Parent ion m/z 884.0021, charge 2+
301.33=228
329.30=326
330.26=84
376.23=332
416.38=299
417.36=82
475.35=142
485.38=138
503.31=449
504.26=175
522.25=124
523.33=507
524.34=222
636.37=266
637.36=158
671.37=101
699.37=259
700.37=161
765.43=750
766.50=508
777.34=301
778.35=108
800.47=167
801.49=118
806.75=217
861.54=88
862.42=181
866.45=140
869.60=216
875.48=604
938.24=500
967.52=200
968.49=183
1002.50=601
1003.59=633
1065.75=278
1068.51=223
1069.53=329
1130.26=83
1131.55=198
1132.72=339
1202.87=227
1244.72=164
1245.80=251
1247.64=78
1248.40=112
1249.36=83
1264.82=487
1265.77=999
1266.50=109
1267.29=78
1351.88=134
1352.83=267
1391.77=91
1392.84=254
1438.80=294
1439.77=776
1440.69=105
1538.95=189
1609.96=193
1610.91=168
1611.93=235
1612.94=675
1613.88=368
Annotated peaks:
376.23 → y1+ +K[TMT6plex]
523.33 → y2+ +F
636.37 → y3+ +I
765.43 → y4+ +E
967.52 → y6+ +SD
1068.51 → y7+ +T
1264.82 → y9+ +PV
1438.80 → y11+ +SS
329.30 → b1+ +[TMT6plex]-V
416.38 → b2+ +S
503.31 → b3+ +S
699.37 → b5+ +PV
800.47 → b6+ +T
1002.50 → b8+ +SD
1131.55 → b9+ +E
1244.72 → b10+ +I
1391.77 → b11+ +F
862.42 → y5-H2O+
1247.64 → y9-NH3+
485.38 → b3-H2O+
301.33 → a1+
671.37 → a5+
475.35 → a3+ or y6-H2O++
417.36 → b2+ M+1
504.26 → b3+ M+1
524.34 → y2+ M+1
Rank 1: [TMT6plex]-VSSPVTSDEIFK[TMT6plex], probability 0.99
Modified residues: a TMT 6/10/11-plex tag on the N-terminus and a TMT 6/10/11-plex tag on K12; Chemical formula: C74[13C]8H133N15[15N]2O25; Theoretical neutral mass: 1765.9868 Da; Precursor mass error: +1.6 ppm; Share of listed intensity explained: 40%; Backbone bonds with an ion: 9 of 11; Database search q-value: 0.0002; Protein: DNA-directed RNA polymerase III subunit RPC3 (PAPYR_3445, A0ABQ8URR7); Organism: Paratrimastix pyriformis; Order not fixed by the main ion series: P4-V5, S7-D8

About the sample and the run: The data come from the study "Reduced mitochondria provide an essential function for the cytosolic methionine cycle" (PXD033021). Sample from Paratrimastix pyriformis. The sample was digested using trypsin. Recorded with CID fragmentation (instrument: Orbitrap Fusion). Fragments were measured at unit resolution, so match them within 0.5 m/z.